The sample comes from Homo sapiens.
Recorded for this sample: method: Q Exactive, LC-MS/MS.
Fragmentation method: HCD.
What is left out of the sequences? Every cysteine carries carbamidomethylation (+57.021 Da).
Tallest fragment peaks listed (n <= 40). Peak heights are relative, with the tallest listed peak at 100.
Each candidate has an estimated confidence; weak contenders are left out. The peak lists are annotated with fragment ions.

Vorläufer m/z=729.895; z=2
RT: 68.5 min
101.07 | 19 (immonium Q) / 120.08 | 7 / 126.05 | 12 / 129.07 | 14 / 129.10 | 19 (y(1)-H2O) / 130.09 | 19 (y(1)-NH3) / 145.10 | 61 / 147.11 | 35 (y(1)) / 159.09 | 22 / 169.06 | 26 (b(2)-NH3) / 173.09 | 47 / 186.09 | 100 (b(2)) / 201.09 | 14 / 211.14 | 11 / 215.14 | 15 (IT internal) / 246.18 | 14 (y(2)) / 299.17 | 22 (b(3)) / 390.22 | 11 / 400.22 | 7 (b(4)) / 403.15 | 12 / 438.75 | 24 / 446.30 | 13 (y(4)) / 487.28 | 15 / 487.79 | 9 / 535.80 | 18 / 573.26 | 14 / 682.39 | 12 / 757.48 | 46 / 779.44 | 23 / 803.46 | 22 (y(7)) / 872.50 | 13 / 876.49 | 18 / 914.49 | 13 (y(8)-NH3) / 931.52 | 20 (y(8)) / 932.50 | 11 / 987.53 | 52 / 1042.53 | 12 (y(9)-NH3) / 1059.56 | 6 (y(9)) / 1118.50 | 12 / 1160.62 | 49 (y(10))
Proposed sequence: GQITQQELDTVVK
Assignment confidence: 0.99
Monoisotopic mass: 1457.7726 Da; Matched intensity: 46%; Bonds covered: 8 of 12; Source protein: Protein ERGIC-53 (LMAN1, P49257); Position in protein: 382-394; Species: Homo sapiens